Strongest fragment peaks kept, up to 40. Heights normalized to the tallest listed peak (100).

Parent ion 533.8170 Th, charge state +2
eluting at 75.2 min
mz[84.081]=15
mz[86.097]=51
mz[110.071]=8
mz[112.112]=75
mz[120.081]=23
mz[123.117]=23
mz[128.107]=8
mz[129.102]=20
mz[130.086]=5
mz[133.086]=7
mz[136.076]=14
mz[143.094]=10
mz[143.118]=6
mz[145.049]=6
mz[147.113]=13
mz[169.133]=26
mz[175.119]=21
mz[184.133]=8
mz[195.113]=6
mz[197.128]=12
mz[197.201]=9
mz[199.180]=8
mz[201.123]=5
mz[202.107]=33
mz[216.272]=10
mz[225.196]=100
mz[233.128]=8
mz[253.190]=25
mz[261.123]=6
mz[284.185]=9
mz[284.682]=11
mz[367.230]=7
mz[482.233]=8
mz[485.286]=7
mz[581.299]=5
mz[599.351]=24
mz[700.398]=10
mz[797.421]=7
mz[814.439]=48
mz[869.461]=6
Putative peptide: (+26)-IINTPEVVR
Probability: 0.75
Ion assignments: [(225.20, "a2"), (112.11, "a1"), (86.10, "imm L/I"), (814.44, "y7"), (253.19, "b2"), (599.35, "y5"), (175.12, "y1"), (700.40, "y6"), (367.23, "b3")]

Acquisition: Taxon: Mus musculus. Conditions of this sample: strain: C57BL/6; material: jejunum enterocytes. The enzyme used for digestion was trypsin. MS/MS fragmentation: HCD.